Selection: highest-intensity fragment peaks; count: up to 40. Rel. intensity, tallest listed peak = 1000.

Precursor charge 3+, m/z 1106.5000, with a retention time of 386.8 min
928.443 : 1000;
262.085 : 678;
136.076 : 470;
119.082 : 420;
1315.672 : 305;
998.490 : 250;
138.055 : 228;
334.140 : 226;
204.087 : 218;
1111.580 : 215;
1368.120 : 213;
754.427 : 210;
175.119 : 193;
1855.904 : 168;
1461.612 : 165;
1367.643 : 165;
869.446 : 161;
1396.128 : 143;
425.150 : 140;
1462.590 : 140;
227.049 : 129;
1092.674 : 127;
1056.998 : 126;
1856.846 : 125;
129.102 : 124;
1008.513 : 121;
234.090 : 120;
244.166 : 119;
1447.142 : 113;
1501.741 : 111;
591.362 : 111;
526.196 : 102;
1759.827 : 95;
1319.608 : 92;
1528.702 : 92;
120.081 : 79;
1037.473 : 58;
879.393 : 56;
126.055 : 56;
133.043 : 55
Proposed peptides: {"TC[Carbamidomethyl]YTGPGGTVEHSNPPC[Carbamidomethyl]WGFLEDYAFVVR with an M+1 precursor": "70%", "TC[Carbamidomethyl]YTGPGGTVEHSN[Deamidated]PPC[Carbamidomethyl]WGFLEDYAFVVR": "20%"}
Deamidation and a 13C precursor both add about 1 Da.
Protein's organism: Homo sapiens
Fragment annotation for the leading candidate: 120.081 (imm(F)) | 133.043 (imm(C(cam))) | 136.076 (imm(Y)) | 175.119 (y1) | 234.090 (a2) | 262.085 (b2) | 425.150 (b3) | 526.196 (b4) | 591.362 (y5) | 754.427 (y6) | 869.446 (y7) | 928.443 (y15++) | 998.490 (y8) | 1111.580 (y9) | 1315.672 (y11) | 1367.643 (y24++) | 1396.128 (y25++) | 1461.612 (b14) | 1501.741 (y12) | 1855.904 (y15)

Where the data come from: Source organism: Homo sapiens. Experimental condition: material: ejaculated spermatozoa. Proteins were subjected to digestion with trypsin. MS/MS fragmentation: HCD.